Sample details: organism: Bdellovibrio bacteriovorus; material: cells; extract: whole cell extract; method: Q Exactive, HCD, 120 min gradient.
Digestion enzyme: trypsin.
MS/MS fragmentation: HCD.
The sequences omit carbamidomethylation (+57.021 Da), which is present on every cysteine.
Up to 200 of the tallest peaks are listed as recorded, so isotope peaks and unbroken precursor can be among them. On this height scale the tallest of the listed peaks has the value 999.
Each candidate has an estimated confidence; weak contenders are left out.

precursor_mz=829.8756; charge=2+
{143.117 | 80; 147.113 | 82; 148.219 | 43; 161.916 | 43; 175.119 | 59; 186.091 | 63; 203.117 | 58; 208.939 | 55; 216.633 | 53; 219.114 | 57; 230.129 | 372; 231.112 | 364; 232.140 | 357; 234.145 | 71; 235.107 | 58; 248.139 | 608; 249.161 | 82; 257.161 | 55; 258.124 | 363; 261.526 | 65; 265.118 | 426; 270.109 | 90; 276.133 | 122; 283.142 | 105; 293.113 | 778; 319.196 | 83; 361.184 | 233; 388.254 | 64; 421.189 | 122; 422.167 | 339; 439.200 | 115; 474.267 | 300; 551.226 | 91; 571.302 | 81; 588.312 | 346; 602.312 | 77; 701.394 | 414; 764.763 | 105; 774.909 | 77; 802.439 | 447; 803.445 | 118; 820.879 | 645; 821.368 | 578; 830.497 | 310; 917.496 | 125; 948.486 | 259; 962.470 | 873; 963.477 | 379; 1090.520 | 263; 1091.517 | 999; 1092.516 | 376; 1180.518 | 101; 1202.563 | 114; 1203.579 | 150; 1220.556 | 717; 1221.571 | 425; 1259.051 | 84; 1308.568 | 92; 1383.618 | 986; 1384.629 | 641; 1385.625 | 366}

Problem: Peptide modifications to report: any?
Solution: None to report.

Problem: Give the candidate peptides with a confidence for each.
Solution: QFYEECTLNLEGR (99%)

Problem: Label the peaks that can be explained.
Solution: 175.119: y1; 232.140: y2; 361.184: y3; 474.267: y4; 588.312: y5; 701.394: y6; 802.439: y7; 962.470: y8; 1091.517: y9; 1220.556: y10; 1383.618: y11; 276.133: b2; 439.200: b3; 258.124: b2-H2O; 421.189: b3-H2O; 422.167: b3-NH3; 248.139: a2; 820.879: p-H2O^2; 821.368: p-NH3^2; 265.118: internal YE-CO; 293.113: internal YE; 803.445: y7 13C; 963.477: y8 13C; 1092.516: y9 13C; 1384.629: y11 13C; 1385.625: y11 13C2